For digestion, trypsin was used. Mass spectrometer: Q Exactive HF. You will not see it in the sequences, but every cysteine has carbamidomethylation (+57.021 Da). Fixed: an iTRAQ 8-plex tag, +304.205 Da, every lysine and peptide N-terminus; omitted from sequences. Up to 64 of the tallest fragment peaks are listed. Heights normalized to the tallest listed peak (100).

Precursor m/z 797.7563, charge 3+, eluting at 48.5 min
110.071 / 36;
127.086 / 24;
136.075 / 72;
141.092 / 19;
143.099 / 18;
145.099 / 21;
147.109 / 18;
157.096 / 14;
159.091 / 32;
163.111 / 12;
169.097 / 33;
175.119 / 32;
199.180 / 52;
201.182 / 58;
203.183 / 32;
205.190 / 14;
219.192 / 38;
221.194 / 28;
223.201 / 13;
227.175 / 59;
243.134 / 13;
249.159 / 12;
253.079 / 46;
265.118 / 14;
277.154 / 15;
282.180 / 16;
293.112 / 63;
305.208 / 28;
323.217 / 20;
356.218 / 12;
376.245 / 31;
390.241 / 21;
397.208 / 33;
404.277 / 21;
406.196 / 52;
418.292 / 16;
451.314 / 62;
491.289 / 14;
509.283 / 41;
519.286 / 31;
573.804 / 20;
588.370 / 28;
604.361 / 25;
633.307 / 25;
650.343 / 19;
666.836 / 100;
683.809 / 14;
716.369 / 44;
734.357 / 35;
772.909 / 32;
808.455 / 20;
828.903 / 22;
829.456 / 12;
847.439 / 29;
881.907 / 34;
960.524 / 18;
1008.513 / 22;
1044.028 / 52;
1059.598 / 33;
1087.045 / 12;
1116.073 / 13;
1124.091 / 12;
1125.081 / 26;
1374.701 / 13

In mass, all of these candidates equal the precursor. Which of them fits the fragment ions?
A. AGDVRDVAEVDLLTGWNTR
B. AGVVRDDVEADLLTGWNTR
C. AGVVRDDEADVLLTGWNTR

(C)
Series b and y, matched ions: 12 for A, 13 for B and 15 for C.

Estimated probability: 99%
Annotated peaks:
y1	175.12
y5	633.31
y6	734.36
y7	847.44
y8	960.52
y9	1059.60
y12	1374.70
y18 2+	1008.51
b1	376.25
b7 2+	509.28
b8 2+	573.80
b10 2+	666.84
b11 2+	716.37
b12 2+	772.91
b13 2+	829.46
immonium W	159.09